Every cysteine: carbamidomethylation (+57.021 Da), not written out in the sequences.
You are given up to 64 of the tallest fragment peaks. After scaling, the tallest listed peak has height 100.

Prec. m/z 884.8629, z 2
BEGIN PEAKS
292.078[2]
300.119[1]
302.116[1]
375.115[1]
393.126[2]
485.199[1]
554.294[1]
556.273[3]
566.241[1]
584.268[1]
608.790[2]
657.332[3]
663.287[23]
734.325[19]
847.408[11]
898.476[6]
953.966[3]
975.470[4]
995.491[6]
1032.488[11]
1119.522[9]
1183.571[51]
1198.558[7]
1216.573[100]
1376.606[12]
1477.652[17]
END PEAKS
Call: MCTCPSGQIAPSCGSR
How sure: confident, 99%
Molecular formula: C67H113N23O25S4 | Calculated mass: 1767.7161 Da | Bond coverage: 9 of 15 | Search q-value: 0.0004 | Taxon: Homo sapiens | Precursor neutral mass: 1767.711 Da | Specificity: one end was not made by the enzyme
Peak annotations:
y6: 663.287
y7: 734.325
y8: 847.408
y9: 975.470
y10: 1032.488
y11: 1119.522
y12: 1216.573
y12²⁺: 608.790
y13: 1376.606
y14: 1477.652
b2: 292.078
b3: 393.126
y12-H2O: 1198.558
b3-H2O: 375.115
internal PSGQIA: 554.294

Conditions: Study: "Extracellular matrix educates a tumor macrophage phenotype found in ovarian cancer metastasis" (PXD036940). Organism(s): Homo sapiens. The peptides come from proteins digested with trypsin. Instrument used: Q Exactive.